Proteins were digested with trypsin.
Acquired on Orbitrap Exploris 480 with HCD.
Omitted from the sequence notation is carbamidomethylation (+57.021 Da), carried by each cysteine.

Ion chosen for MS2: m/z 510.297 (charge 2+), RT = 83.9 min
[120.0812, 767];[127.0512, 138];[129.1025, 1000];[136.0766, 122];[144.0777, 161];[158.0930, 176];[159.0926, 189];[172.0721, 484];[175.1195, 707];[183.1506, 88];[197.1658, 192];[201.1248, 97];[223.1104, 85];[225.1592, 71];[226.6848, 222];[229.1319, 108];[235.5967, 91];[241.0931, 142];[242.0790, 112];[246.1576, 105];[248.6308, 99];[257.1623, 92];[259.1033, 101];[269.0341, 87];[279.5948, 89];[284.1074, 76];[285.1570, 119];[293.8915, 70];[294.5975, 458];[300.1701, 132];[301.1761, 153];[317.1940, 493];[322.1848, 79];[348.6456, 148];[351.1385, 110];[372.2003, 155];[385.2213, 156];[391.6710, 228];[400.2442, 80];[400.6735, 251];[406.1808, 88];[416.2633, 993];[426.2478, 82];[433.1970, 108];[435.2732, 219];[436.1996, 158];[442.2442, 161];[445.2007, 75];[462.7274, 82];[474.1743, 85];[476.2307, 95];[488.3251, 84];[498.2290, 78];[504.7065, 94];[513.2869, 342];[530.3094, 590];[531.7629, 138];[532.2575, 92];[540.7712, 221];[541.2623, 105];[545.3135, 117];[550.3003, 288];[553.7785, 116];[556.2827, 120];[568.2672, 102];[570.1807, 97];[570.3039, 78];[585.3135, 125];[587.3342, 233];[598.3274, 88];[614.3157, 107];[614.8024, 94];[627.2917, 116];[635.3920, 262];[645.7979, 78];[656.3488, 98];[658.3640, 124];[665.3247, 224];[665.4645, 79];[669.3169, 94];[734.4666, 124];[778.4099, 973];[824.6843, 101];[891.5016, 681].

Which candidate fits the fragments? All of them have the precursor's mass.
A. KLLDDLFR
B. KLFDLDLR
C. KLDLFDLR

Option A. b and y ions matched: 7 for A, 3 for B and 4 for C.

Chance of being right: 0.99
Peak labels: 175.1195 y1 +R; 322.1848 y2 +F; 435.2732 y3 +L; 550.3003 y4 +D; 665.3247 y5 +D; 778.4099 y6 +L; 891.5016 y7 +L; 158.0930 y1-NH3; 225.1592 b2-NH3; 120.0812 F immonium